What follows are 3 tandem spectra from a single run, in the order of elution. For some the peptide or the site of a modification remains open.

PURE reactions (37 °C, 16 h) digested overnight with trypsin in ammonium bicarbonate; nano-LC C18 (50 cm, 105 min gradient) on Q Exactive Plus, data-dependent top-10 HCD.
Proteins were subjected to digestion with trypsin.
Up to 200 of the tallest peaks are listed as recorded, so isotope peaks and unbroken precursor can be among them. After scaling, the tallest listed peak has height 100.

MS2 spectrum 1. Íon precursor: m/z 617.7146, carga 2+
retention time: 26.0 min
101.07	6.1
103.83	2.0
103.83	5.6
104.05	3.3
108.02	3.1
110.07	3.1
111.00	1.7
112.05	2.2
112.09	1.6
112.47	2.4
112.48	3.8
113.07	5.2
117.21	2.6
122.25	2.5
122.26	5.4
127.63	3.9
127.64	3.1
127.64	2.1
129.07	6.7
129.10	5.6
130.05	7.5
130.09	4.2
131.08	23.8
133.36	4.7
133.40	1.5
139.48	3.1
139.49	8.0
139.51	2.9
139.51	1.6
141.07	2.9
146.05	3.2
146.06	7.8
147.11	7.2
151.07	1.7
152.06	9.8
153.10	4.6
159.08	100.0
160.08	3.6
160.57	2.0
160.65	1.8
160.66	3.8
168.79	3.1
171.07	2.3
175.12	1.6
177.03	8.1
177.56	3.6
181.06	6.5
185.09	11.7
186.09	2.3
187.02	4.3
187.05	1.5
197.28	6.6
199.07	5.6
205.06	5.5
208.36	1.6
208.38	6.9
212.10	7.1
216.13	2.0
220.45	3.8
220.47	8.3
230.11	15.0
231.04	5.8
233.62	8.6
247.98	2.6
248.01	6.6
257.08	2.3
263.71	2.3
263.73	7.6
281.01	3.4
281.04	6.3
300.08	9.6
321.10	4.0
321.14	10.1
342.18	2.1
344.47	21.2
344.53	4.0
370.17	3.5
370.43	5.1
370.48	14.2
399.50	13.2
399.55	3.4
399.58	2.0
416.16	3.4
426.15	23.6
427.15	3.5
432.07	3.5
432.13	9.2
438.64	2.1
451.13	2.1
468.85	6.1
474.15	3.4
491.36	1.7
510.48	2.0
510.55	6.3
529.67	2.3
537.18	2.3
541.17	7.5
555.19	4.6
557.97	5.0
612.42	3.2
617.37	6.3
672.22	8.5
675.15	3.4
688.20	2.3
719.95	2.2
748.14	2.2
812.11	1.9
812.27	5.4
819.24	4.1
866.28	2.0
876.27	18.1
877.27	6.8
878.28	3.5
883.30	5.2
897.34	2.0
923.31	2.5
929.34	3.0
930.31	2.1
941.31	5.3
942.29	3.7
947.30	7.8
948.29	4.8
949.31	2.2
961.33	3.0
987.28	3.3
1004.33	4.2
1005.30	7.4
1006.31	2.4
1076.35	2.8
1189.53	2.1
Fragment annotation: immonium M = 104.05, y1-H2O = 129.10, y1-NH3 = 130.09, a2 = 131.08, b2-H2O = 141.07, y1 = 147.11, b2 = 159.08, b2 iso1 = 160.08, internal GAG = 186.09, b3-H2O = 212.10, b3 = 230.11, b5-CH4SO = 370.17, b5-H2O = 416.16, internal GM(+15.99)MD = 451.13, y7-H2O^2 = 529.67, y2-H2O = 537.18, y2 = 555.19, y6-CH4SO = 941.31, y5 = 948.29, y6 = 1005.30, y7 = 1076.35
Best hit: TGAGM(+15.99)MDC(+305.07)K (tentative, 50%); alternatively TGAGMM(+15.99)DC(+305.07)K (tentative, 40%)

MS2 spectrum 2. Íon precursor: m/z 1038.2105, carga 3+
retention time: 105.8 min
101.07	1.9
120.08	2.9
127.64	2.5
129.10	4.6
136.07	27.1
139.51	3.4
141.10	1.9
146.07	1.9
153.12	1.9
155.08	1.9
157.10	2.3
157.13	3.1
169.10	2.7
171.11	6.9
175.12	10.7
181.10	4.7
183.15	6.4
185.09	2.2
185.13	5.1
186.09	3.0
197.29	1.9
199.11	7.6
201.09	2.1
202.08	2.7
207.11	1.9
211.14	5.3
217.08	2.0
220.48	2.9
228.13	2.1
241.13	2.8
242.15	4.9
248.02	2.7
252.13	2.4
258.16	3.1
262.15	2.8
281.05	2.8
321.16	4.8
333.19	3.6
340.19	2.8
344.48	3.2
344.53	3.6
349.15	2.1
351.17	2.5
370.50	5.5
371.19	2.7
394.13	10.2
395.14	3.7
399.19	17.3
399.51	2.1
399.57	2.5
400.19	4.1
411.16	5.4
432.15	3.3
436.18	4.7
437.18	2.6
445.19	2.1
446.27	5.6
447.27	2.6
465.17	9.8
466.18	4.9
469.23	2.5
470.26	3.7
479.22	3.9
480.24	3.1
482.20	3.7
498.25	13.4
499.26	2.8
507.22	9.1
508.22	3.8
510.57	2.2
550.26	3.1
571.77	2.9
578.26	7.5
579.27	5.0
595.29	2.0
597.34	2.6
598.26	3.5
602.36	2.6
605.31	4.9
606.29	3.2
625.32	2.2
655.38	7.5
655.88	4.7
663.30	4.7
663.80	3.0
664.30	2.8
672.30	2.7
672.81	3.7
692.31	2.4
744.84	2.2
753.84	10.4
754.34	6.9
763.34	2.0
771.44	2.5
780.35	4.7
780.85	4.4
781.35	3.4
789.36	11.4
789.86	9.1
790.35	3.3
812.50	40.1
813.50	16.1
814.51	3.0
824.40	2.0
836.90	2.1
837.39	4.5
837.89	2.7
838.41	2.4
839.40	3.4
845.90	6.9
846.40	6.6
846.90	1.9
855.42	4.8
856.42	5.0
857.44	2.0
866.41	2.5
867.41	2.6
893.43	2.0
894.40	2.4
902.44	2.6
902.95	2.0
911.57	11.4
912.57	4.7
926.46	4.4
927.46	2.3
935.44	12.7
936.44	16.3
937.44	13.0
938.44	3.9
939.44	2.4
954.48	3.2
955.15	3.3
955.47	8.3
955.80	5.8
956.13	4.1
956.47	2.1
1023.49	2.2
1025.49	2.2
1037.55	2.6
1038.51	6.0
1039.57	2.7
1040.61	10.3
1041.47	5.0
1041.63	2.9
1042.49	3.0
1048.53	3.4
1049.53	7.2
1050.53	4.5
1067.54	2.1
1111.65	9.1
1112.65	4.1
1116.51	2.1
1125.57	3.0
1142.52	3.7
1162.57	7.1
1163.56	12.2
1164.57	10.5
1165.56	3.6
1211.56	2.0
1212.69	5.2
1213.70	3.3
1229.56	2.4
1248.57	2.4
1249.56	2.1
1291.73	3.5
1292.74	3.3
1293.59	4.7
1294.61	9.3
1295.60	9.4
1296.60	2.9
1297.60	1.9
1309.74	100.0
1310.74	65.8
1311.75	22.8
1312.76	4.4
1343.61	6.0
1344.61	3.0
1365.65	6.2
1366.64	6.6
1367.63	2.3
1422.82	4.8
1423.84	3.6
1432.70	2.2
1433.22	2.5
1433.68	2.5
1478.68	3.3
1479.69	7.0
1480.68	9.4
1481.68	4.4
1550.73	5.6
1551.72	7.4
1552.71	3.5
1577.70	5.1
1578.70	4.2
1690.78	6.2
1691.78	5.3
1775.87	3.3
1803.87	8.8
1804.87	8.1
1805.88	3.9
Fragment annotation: immonium Y = 136.07, internal AL-CO = 157.13, internal PT-CO = 171.11, y1 = 175.12, internal PT-H2O = 181.10, internal PL-CO = 183.15, internal AL = 185.13, internal PT = 199.11, internal EA = 201.09, internal SN = 202.08, internal PL = 211.14, internal DT = 217.08, internal NL = 228.13, b2-NH3 = 241.13, b2 = 258.16, internal PTAE = 399.19, internal PTAE iso1 = 400.19, internal SNYA = 436.18, internal PLEE = 469.23, internal PTAEV = 498.25, internal PTAEV iso1 = 499.26, b10^2 = 571.77, b5 = 597.34, y5 = 602.36, b11-H2O^2 = 606.29, y12^2 = 655.38, y12^2 iso1 = 655.88, b12-H2O^2 = 663.30, b12-H2O^2 iso1 = 663.80, b12^2 = 672.30, b12^2 iso1 = 672.81, b13-H2O^2 = 744.84, b13^2 = 753.84, b13^2 iso1 = 754.34, b14-H2O^2 = 780.35, b14-H2O^2 iso1 = 780.85, b14-H2O^2 iso2 = 781.35, b14^2 = 789.36, b14^2 iso1 = 789.86, b14^2 iso2 = 790.35, y7 = 812.50, y7 iso1 = 813.50, y7 iso2 = 814.51, b15-H2O^2 = 836.90, b15-NH3^2 = 837.39, b15-NH3^2 iso1 = 837.89, b7-NH3 = 838.41, b15^2 = 845.90, b15^2 iso1 = 846.40, b15^2 iso2 = 846.90, b7 = 855.42, b7 iso1 = 856.42, b16-H2O^2 = 893.43, b16^2 = 902.44, b16^2 iso1 = 902.95, y8 = 911.57, y8 iso1 = 912.57, b8 = 926.46, b8 iso1 = 927.46, y9 = 1040.61, b9 = 1041.47, y10 = 1111.65, y10 iso1 = 1112.65, b10 = 1142.52, b11-H2O = 1211.56, y11 = 1212.69, y11 iso1 = 1213.70, b11 = 1229.56, y12-H2O = 1291.73, y12-H2O iso1 = 1292.74, y12 = 1309.74, y12 iso1 = 1310.74, y12 iso2 = 1311.75, y12 iso3 = 1312.76, b12 = 1343.61, b12 iso1 = 1344.61, y13 = 1422.82, y13 iso1 = 1423.84, b14 = 1577.70, b14 iso1 = 1578.70, b15 = 1690.78, b15 iso1 = 1691.78, a16 = 1775.87, b16 = 1803.87, b16 iso1 = 1804.87, b16 iso2 = 1805.88
Best hit: TRPLEEEADTSNYALIPTAEVPLTNLVR (confident, 99%)

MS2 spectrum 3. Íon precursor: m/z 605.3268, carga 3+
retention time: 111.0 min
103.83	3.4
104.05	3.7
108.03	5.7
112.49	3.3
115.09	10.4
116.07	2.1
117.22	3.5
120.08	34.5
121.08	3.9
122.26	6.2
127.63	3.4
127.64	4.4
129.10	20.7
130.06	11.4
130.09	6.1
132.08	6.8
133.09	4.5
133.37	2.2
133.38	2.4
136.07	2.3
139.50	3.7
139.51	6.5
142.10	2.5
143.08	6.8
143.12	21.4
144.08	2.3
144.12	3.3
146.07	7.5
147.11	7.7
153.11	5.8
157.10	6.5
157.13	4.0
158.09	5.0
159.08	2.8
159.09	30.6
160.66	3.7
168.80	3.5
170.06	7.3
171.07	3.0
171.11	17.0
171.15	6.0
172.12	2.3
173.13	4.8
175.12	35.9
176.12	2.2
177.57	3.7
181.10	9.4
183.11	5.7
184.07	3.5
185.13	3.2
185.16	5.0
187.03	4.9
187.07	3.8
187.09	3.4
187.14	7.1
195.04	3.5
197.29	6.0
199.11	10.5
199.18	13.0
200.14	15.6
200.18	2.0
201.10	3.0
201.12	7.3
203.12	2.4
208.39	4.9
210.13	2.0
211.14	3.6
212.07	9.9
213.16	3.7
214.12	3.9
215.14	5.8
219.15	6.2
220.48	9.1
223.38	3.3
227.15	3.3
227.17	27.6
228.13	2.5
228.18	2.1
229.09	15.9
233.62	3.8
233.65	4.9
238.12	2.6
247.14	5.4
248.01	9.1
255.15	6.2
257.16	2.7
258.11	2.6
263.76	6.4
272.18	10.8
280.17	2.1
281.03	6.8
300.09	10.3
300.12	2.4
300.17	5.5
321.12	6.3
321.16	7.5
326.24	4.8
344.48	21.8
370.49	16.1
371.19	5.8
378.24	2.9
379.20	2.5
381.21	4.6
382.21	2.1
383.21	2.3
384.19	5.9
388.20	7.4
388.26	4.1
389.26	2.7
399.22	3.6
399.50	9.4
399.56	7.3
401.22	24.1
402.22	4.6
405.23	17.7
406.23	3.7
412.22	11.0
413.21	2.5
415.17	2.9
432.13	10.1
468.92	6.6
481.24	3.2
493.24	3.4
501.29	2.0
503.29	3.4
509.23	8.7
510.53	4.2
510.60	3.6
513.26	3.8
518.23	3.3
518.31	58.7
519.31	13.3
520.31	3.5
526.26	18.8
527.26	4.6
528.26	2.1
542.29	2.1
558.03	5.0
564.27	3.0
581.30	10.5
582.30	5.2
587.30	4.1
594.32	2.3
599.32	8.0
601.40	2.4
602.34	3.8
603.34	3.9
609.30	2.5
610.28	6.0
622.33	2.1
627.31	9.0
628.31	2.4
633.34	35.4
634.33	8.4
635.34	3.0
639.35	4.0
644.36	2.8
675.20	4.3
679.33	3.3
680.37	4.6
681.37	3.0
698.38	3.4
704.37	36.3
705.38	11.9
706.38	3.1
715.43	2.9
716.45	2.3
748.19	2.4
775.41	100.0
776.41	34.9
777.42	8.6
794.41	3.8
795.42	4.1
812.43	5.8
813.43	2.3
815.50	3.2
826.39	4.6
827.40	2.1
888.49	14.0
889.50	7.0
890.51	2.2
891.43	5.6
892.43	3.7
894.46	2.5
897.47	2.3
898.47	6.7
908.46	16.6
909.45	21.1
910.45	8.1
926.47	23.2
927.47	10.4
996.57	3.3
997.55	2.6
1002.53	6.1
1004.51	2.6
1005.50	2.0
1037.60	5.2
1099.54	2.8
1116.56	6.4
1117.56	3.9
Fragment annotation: immonium M = 104.05, internal AA-CO = 115.09, internal AA = 143.08, internal IA-CO = 157.13, y1-NH3 = 158.09, internal AD-CO = 159.08, immonium W = 159.09, internal TP-CO = 171.11, internal TP-CO iso1 = 172.12, internal TV-CO = 173.13, y1 = 175.12, y1 iso1 = 176.12, internal TP-H2O = 181.10, internal TV-H2O = 183.11, internal IA = 185.13, internal AD = 187.07, internal LT-CO = 187.14, internal TP = 199.11, internal NI-CO = 200.14, internal NN-CO = 201.10, internal TV = 201.12, internal VN = 214.12, internal LT = 215.14, internal NI = 228.13, internal NN = 229.09, y2-NH3 = 257.16, internal AAD = 258.11, a2 = 272.18, b2 = 300.17, internal IAAD = 371.19, b3-H2O = 383.21, y3-NH3 = 388.20, internal TPTV = 399.22, b3 = 401.22, b3 iso1 = 402.22, y3 = 405.23, y3 iso1 = 406.23, internal PTVN = 412.22, internal NNIA = 413.21, y4-NH3 = 501.29, y4 = 518.31, y4 iso1 = 519.31, y4 iso2 = 520.31, internal PTVNN = 526.26, internal PTVNN iso1 = 527.26, b5-H2O = 581.30, b5 = 599.32, y5 = 633.34, internal PTVNNI = 639.35, b6-H2O = 680.37, b6-H2O iso1 = 681.37, b6 = 698.38, y6 = 704.37, y6 iso1 = 705.38, y6 iso2 = 706.38, y7 = 775.41, y7 iso1 = 776.41, y7 iso2 = 777.42, b7-H2O = 794.41, b7 = 812.43, b7 iso1 = 813.43, y8 = 888.49, y8 iso1 = 889.50, y8 iso2 = 890.51, a8 = 898.47, b8-H2O = 908.46, b8-NH3 = 909.45, b8-NH3 iso1 = 910.45, b8 = 926.47, b8 iso1 = 927.47, y9 = 1002.53
Best hit: WLTPTVNNIAADLMVR (confident, 99%)